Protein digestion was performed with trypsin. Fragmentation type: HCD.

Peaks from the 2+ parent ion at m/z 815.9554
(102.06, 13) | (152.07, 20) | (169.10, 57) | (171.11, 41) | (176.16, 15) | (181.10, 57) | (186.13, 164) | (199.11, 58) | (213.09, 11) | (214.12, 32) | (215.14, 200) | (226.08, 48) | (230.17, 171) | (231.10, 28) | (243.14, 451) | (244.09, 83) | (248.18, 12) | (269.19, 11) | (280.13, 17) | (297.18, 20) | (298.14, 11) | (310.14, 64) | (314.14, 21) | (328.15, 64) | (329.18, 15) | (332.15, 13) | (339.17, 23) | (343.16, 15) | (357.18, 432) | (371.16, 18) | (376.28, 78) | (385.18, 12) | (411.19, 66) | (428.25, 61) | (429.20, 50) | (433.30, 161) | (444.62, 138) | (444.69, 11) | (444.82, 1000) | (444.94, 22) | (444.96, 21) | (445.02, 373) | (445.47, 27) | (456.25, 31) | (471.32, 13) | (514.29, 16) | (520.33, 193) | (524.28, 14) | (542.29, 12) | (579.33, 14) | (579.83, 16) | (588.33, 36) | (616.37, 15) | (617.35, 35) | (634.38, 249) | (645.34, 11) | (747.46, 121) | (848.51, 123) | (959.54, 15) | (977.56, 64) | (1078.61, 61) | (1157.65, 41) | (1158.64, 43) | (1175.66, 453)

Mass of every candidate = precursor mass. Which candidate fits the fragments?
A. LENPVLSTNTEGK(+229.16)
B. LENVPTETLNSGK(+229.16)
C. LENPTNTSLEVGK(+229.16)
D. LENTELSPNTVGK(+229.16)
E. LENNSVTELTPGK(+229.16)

B. How many b and y ions match? 5 for A, 13 for B, 4 for C, 5 for D and 4 for E.

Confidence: confident
Labelled peaks: 376.28 [y1+]; 433.30 [y2+]; 520.33 [y3+]; 634.38 [y4+]; 747.46 [y5+]; 848.51 [y6+]; 977.56 [y7+]; 1078.61 [y8+]; 1175.66 [y9+]; 588.33 [y9++]; 243.14 [b2+]; 357.18 [b3+]; 456.25 [b4+]; 616.37 [y4-H2O+]; 617.35 [y4-NH3+]; 959.54 [y7-H2O+]; 1157.65 [y9-H2O+]; 1158.64 [y9-NH3+]; 579.33 [y9-H2O++]; 339.17 [b3-H2O+]; 215.14 [a2+]; 329.18 [a3+]; 428.25 [a4+]; 171.11 [int(PT-CO)]; 181.10 [int(PT-H2O)]; 186.13 [int(NV-CO)]; 199.11 [int(PT)]; 213.09 [int(TE-H2O)]; 214.12 [int(NV)]; 226.08 [int(EN-H2O)]; 231.10 [int(TE)]; 244.09 [int(EN)]; 310.14 [int(PTE-H2O)]; 314.14 [int(TET-H2O)]; 328.15 [int(PTE)]; 332.15 [int(TET)]; 343.16 [int(ENV)]; 429.20 [int(PTET)]; 542.29 [int(PTETL)]; 102.06 [imm E]; 230.17 [intact tag]; 579.83 [y9-H2O++ isotope]